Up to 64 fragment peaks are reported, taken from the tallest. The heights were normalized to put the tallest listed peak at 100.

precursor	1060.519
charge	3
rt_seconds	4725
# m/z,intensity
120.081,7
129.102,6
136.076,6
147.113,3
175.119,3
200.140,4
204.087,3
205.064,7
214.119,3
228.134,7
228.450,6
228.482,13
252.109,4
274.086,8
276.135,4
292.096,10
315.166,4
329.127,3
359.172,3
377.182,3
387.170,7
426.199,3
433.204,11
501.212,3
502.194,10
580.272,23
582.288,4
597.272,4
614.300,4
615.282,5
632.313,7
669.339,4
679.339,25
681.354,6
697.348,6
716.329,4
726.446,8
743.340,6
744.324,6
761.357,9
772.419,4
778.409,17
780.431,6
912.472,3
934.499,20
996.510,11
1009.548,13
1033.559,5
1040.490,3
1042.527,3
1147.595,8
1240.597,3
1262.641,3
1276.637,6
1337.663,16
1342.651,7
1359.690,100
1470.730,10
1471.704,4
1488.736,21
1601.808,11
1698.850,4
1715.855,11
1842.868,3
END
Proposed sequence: VNEDTMELIRGPDGVCIPCQPGEPGQLVGR - possible
Peaks accounted for: y1 = 175.119 | b2 = 214.119 | a3 = 315.166 | y13 2+ = 669.339 | y9 = 912.472 | y10 = 1009.548 | y12 = 1240.597 | y13 = 1337.663 | b17 = 1842.868
Probably co-isolated: GM(ox)SLNLEPDNVGVVVFGNDK [z=2] - y1 = 147.113 | b2 = 205.064 | b3 = 292.096 | y4 = 433.204 | y5 = 580.272 | y6 = 679.339 | y7 = 778.409 | y9 = 934.499 | y12 = 1262.641 | y13 = 1359.690 | y14 = 1488.736 | y15 = 1601.808 | y16 = 1715.855

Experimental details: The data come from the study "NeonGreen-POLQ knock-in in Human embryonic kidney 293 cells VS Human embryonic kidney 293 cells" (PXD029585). The specimen is from Homo sapiens. Conditions of this sample: strain: HEK-293T; material: nuclear extract; extract: mNeonGreen-Trap immunoprecipitation. The protease here was trypsin. Instrument used: Orbitrap Exploris 480. Fragmentation used: HCD.